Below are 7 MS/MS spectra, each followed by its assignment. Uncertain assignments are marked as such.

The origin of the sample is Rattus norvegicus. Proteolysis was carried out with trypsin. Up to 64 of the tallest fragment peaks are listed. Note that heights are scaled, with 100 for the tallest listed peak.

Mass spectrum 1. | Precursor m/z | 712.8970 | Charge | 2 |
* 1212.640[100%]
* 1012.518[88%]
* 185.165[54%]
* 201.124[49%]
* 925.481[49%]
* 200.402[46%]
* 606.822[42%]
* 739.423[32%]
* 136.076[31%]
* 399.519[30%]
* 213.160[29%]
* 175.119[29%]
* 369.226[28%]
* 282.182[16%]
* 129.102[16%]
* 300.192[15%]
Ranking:
- VISLSGEH(+57.02)SIIGR (confidence 0.70)
Fragment ions: 175.119 -> y1+, 185.165 -> a2+, 201.124 -> internal IS, 213.160 -> b2+, 282.182 -> b3-H2O+, 300.192 -> b3+, 606.822 -> y11++, 739.423 -> y6+, 925.481 -> y8+, 1012.518 -> y9+, 1212.640 -> y11+

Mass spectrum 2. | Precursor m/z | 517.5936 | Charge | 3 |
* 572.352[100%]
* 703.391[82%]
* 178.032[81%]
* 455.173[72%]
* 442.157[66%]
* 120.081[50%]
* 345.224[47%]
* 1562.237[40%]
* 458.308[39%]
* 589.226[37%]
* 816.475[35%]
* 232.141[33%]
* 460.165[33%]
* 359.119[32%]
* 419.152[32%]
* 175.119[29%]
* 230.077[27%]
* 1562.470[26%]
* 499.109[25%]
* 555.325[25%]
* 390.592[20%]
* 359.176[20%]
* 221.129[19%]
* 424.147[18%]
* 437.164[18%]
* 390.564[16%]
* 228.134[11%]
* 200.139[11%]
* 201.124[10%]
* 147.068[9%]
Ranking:
- (+57.02)-DGETFQLMNLLGR (confidence 0.70)
Fragment ions: 120.081 -> immonium F, 175.119 -> y1+, 200.139 -> internal NL-CO, 228.134 -> internal NL, 230.077 -> b2+, 232.141 -> y2+, 345.224 -> y3+, 359.119 -> b3+, 359.176 -> internal LMN, 442.157 -> b4-H2O+, 458.308 -> y4+, 460.165 -> b4+, 555.325 -> y5-NH3+, 572.352 -> y5+, 589.226 -> b5-H2O+, 703.391 -> y6+, 816.475 -> y7+

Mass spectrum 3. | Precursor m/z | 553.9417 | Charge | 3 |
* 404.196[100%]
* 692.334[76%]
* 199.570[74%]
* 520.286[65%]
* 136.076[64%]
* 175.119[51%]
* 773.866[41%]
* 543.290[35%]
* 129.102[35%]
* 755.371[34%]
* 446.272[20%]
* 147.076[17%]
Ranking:
- IYNDDKRPDGVPDR (confidence 0.90)
PTMs: none
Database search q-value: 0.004
Stretches of unproven order: N3-D5, K6-R7, P8-D9, G10-D13
Fragment ions: 136.076 -> immonium Y, 175.119 -> y1+, 520.286 -> y9++, 543.290 -> y5+, 692.334 -> y12++, 755.371 -> y7+, 773.866 -> y13++

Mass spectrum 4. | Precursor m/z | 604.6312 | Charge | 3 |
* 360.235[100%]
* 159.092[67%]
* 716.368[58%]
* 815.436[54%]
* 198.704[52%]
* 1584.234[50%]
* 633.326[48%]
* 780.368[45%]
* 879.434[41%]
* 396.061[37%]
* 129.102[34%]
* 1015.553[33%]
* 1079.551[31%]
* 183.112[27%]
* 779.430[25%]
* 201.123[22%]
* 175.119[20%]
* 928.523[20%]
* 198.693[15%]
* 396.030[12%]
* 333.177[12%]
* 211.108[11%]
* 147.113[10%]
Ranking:
- LNGDWFSIVM(+15.99)ASDK(+57.02)R (confidence 0.40)
Fragment ions: 159.092 -> immonium W, 175.119 -> y1+, 183.112 -> internal SI-H2O, 201.123 -> internal SI, 211.108 -> b2-NH3+, 360.235 -> y2+, 633.326 -> y5+, 716.368 -> y6-CH4SO+, 780.368 -> y6+, 815.436 -> y7-CH4SO+, 879.434 -> y7+, 928.523 -> y8-CH4SO+, 1015.553 -> y9-CH4SO+, 1079.551 -> y9+

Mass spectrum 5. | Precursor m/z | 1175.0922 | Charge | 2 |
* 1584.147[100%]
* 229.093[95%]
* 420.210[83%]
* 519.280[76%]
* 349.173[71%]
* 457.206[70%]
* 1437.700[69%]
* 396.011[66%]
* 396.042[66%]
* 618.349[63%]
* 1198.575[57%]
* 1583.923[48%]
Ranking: unidentified

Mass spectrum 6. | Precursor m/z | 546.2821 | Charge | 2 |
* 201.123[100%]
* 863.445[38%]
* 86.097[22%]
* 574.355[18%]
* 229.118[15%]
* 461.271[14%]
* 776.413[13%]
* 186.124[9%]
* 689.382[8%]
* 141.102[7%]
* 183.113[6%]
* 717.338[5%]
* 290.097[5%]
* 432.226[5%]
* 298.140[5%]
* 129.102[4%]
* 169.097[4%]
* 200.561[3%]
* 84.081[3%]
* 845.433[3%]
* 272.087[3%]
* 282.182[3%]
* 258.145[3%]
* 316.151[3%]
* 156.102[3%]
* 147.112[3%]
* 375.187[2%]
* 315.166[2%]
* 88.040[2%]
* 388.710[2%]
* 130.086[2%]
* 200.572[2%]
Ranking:
- DLSSDIK(+57.02)EK (confidence 0.40)
- DLSSDIKE(+57.02)K (confidence 0.35)
The site of the modification is ambiguous.
Fragment ions under the best match: 84.081 -> immonium K-NH3, 86.097 -> immonium L/I, 88.040 -> a1+, 129.102 -> y1-H2O+, 130.086 -> y1-NH3+, 147.112 -> y1+, 201.123 -> a2+, 229.118 -> b2+, 258.145 -> y2-H2O+, 272.087 -> internal SSD-H2O, 290.097 -> internal SSD, 298.140 -> b3-H2O+, 315.166 -> internal K(+57.02)E, 316.151 -> b3+, 388.710 -> y6++, 432.226 -> y7++, 461.271 -> y3+, 574.355 -> y4+, 689.382 -> y5+, 776.413 -> y6+, 845.433 -> y7-H2O+, 863.445 -> y7+

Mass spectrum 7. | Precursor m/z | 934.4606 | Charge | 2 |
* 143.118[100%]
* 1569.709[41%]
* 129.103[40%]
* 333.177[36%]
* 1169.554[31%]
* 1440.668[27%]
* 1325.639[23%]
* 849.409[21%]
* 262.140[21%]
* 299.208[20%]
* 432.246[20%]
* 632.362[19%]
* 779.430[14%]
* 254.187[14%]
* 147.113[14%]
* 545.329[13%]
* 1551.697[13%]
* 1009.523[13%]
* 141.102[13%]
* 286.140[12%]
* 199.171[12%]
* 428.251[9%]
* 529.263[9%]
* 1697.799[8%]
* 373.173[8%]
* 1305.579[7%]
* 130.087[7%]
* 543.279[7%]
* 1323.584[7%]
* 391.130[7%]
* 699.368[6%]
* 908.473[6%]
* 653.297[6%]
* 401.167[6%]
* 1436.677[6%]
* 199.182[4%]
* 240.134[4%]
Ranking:
- IK(+58.01)ENGVC(+57.02)TEFSLVADK (confidence 0.65)
- (+58.01)-IKENGVC(+57.02)TEFSLVADK (confidence 0.05)
The site of the modification is ambiguous.
Fragment ions under the best match: 129.103 -> y1-H2O+, 130.087 -> y1-NH3+, 147.113 -> y1+, 262.140 -> y2+, 286.140 -> internal VAD, 333.177 -> y3+, 391.130 -> internal C(+57.02)TE, 432.246 -> y4+, 543.279 -> b4+, 545.329 -> y5+, 632.362 -> y6+, 653.297 -> b11-H2O++, 699.368 -> b6+, 779.430 -> y7+, 908.473 -> y8+, 1009.523 -> y9+, 1169.554 -> y10+, 1305.579 -> b11-H2O+, 1323.584 -> b11+, 1325.639 -> y12+, 1436.677 -> b12+, 1551.697 -> y14-NH3+